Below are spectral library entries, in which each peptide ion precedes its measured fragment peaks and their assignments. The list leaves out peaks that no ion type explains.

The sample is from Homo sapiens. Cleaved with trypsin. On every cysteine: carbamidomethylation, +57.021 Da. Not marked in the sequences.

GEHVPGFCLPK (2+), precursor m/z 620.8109
211.142(3) = LP internal, 244.163(6) = y2, 306.117(12) = b3-18, 324.126(64) = b3, 357.244(4) = y3
395.203(19) = a4, 409.716(3) = y7^2, 423.198(39) = b4, 462.181(7) = PGFC internal, 517.281(3) = y4
527.776(10) = y9^2, 575.265(20) = PGFCL internal, 612.309(5) = precursor-17^2, 721.365(7) = y6, 818.423(100) = y7
917.497(14) = y8, 997.476(3) = b9
Certainty: 0.99

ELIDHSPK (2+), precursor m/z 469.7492
215.136(11) = a2, 234.629(8) = y4^2, 243.129(11) = b2, 244.162(12) = y2, 313.187(7) = y3-18
322.111(6) = DHS-18 internal, 331.195(31) = y3, 339.170(6) = b6-18^2, 340.123(15) = DHS internal, 366.176(19) = IDH internal
396.231(6) = y7-18^2, 405.227(14) = y7^2, 437.177(6) = DHSP internal, 450.242(27) = y4-18, 460.744(42) = precursor-18^2
461.239(6) = precursor-17^2, 565.274(16) = y5-18, 583.282(100) = y5, 590.297(9) = b5-18, 677.318(13) = b6-18
678.361(20) = y6-18, 679.346(6) = y6-17, 695.332(11) = b6, 696.365(74) = y6, 792.404(10) = b7
Certainty: 0.99

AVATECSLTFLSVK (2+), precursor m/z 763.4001
333.213(26) = y3, 343.197(25) = b4, 446.290(29) = y4, 472.241(21) = b5, 593.364(72) = y5
669.338(46) = y12-18^2, 669.838(49) = y12-17^2, 678.343(49) = y12^2, 694.413(69) = y6, 754.396(38) = precursor-18^2
807.495(34) = y7, 894.532(71) = y8, 1054.553(62) = y9, 1080.520(20) = b10, 1183.611(100) = y10
1284.651(83) = y11
Certainty: 0.99